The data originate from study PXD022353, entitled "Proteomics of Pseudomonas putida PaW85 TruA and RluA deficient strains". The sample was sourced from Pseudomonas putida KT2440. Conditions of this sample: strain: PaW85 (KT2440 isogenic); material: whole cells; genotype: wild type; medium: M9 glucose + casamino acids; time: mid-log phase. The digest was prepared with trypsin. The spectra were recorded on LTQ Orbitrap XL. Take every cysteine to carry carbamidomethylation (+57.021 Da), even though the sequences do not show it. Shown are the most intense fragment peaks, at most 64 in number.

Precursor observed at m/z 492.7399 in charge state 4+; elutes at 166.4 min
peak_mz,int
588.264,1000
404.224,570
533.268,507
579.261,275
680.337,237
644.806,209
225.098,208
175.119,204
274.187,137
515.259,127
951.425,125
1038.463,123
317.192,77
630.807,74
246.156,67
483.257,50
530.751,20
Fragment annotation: y1 +R at 175.119, y2 +A at 246.156, y3 +A at 317.192, y4 +S at 404.224, y5 +E at 533.268, y6 +F at 680.337, b2 +HS at 225.098, b9^2 at 530.751, b10^2 +D at 588.264, b11^2 +L at 644.806, y5-H2O at 515.259, b10-H2O^2 at 579.261
Leading candidate: HSVGFDRFNDLFESAAR - 99%
Modified residues: none; Formula: C87H126N26O27; Calculated mass: 1966.9286 Da; Intensity explained: 87%; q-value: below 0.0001; Protein match: Small heat shock protein IbpA (ibpA, Q88LF1); Residues: 15-31